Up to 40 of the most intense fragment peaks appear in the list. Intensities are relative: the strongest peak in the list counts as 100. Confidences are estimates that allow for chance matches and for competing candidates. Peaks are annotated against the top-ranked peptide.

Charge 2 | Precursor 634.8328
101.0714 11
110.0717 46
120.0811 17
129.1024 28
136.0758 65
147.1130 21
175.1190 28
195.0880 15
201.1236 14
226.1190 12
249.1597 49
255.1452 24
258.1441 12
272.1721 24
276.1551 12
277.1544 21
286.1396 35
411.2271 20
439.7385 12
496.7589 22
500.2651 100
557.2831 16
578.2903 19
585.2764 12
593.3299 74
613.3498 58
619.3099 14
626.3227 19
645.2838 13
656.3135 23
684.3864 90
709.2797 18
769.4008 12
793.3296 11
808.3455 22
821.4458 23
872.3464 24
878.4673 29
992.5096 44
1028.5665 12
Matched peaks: {"immonium H": 110.0717, "immonium Y": 136.0758, "y1": 175.1190, "internal GH": 195.0880, "a2": 249.1597, "y2-NH3": 255.1452, "y2": 272.1721, "b2": 277.1544, "y7++": 411.2271, "y8++": 439.7385, "y9++": 496.7589, "y4": 500.2651, "a5": 557.2831, "y10++": 578.2903, "b5": 585.2764, "y5": 613.3498, "precursor-NH3++": 626.3227, "b6": 656.3135, "y6": 684.3864, "b7": 769.4008, "y7": 821.4458, "y8": 878.4673, "y9": 992.5096}
Plausible peptides:
1. LYNGHALPMPR	0.99
Chemical formula: C57H89N17O14S | Theoretical neutral mass: 1267.6496 Da | Precursor mass error: +1.2 ppm | Cleavages seen: 9 of 10 | Protein: Peroxidasin homolog (PXDN, Q92626) | Species: Homo sapiens | Precursor neutral mass: 1267.651 Da | Order taken from the database: P8-M9

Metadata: The sample analysed here came from Homo sapiens. Experimental condition: material: cell line; strain: KURAMOCHI. Protein cleavage by trypsin. Fragmentation technique: HCD.